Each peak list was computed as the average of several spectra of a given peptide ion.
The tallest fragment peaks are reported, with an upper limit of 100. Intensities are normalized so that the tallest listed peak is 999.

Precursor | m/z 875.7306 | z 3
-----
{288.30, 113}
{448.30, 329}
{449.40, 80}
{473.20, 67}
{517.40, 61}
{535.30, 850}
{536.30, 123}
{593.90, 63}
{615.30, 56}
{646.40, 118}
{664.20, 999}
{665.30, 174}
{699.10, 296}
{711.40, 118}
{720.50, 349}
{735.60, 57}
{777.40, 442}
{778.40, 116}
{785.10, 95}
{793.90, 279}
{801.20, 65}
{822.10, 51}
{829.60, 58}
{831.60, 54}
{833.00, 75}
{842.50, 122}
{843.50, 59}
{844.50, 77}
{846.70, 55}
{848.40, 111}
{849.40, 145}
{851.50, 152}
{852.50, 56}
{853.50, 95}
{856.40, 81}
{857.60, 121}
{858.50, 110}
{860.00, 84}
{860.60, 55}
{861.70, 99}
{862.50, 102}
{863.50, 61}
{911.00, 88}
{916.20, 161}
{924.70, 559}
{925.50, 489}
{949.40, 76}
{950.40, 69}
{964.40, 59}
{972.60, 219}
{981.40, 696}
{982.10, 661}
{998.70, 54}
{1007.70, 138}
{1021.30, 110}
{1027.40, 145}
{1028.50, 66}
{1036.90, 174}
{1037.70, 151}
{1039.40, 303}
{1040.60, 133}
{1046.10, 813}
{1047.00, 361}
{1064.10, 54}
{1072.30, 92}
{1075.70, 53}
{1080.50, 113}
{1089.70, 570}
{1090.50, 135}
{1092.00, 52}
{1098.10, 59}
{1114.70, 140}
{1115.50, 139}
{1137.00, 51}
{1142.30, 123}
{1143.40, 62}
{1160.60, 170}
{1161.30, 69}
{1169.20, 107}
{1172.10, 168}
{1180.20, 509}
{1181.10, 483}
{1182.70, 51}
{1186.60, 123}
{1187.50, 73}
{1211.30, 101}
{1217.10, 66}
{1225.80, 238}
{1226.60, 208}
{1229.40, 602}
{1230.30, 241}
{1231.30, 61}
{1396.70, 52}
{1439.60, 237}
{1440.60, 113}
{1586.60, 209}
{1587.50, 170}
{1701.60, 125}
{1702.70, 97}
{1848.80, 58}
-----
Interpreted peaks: 288.30 [y2] | 448.30 [y3] | 535.30 [y4] | 664.20 [y5] | 777.40 [y6] | 1039.40 [y8] | 1186.60 [y9] | 593.90 [y9++] | 1396.70 [y11] | 699.10 [y11++] | 1007.70 [y17++] | 1072.30 [y18++] | 1137.00 [y19++] | 801.20 [y20+++] | 1027.40 [b9] | 1142.30 [b10] | 1229.40 [b11] | 615.30 [b11++] | 1439.60 [b13] | 720.50 [b13++] | 1586.60 [b14] | 793.90 [b14++] | 1701.60 [b15] | 851.50 [b15++] | 1848.80 [b16] | 981.40 [b17++] | 1046.10 [b18++] | 1089.70 [b19++] | 711.40 [b13-H2O++] | 785.10 [b14-H2O++] | 842.50 [b15-H2O++] | 972.60 [b17-H2O++] | 1036.90 [b18-H2O++] | 1080.50 [b19-H2O++] | 1160.60 [b20-H2O++] | 1217.10 [b21-H2O++] | 924.70 [b16++ or y7] | 449.40 [y3 13C] | 536.30 [y4 13C] | 665.30 [y5 13C] | 778.40 [y6 13C] | 1028.50 [b9 13C] | 1040.60 [y8 13C] | 1143.40 [b10 13C] | 1187.50 [y9 13C] | 1230.30 [b11 13C] | 1440.60 [b13 13C] | 1587.50 [b14 13C] | 1702.70 [b15 13C]
Proposed peptide: Q[Gln->pyro-Glu]LEEEDGSRDSPLFDFIESC[Carbamidomethyl]LR (confidence 99%)
Formula: C112H169N29O42S
Monoisotopic mass: 2624.1701 Da
Protein match: Coatomer subunit gamma-1 (Copg1, Q4AEF8)

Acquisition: The material is from Rattus norvegicus. The fragmentation method was CID. Low-resolution MS/MS; allow 0.5 m/z on fragment masses.